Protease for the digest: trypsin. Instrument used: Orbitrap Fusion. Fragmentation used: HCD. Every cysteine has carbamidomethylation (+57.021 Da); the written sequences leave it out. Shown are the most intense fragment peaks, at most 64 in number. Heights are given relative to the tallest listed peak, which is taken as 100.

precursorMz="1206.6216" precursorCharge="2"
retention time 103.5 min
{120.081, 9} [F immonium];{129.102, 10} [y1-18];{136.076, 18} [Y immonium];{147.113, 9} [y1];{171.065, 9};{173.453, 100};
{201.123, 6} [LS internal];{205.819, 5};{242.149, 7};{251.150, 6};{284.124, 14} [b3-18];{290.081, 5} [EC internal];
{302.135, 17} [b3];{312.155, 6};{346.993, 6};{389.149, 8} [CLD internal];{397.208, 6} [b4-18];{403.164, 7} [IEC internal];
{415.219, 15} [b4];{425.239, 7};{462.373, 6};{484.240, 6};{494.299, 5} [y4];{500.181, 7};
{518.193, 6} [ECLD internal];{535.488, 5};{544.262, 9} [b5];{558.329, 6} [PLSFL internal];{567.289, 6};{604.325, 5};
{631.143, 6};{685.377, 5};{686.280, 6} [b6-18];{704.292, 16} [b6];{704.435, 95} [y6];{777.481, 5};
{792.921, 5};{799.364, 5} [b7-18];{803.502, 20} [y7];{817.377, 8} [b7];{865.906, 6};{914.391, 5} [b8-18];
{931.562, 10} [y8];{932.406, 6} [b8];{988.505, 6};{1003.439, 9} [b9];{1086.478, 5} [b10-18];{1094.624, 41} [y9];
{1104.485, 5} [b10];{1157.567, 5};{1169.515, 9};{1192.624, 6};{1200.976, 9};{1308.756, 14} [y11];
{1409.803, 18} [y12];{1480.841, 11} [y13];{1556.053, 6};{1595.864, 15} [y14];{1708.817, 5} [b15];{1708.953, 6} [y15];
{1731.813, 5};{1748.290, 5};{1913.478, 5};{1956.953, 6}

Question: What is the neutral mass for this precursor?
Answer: 2411.229 Da, from (m/z − 1.00728) × 2.

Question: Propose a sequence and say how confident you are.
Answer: N[Deamidated]SVIECLDATTIYQVPLSFLK
Confidence: 99%